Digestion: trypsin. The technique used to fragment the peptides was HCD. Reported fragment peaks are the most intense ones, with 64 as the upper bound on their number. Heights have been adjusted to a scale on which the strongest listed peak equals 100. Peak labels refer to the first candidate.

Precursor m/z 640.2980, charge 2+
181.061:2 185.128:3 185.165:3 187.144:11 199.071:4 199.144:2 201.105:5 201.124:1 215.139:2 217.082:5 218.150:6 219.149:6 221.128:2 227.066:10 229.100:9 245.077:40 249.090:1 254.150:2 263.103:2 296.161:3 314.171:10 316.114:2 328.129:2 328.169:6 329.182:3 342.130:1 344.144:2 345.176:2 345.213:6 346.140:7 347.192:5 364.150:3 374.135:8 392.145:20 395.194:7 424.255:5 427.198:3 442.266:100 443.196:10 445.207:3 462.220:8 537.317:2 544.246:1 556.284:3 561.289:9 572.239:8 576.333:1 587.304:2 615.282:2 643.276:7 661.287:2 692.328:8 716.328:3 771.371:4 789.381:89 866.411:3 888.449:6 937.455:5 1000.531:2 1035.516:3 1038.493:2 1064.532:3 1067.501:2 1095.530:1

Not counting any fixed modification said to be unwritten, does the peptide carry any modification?
No, none to report.

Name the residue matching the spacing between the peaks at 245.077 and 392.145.
The peaks are 147.068 apart, matching phenylalanine (F) with residue mass 147.068.

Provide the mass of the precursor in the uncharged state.
1278.581 Da = 2 × (m/z − 1.00728).

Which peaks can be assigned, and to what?
y2 +AK 218.150 | y3 +E 347.192 | y4 +D 462.220 | y5 +V 561.289 | y6 +M 692.328 | y7 +P 789.381 | y7++ 395.194 | y8 +V 888.449 | y9 +F 1035.516 | b2 +ED 245.077 | b3 +F 392.145 | y2-NH3 201.124 | y3-H2O 329.182 | y7-H2O 771.371 | b2-H2O 227.066 | b3-H2O 374.135 | a2 217.082 | a3 364.150 | int(PM-CO) 201.105 | int(PM) 229.100 | int(DF) 263.103 | int(DEA) 316.114 | int(VPM) 328.169 | int(VDE) 344.144 | int(MVD) 346.140 | int(PMVD) 443.196 | int(PMVDE) 572.239 | int(PMVDEA) 643.276

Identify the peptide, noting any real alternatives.
EDFVPMVDEAK
How sure: 0.99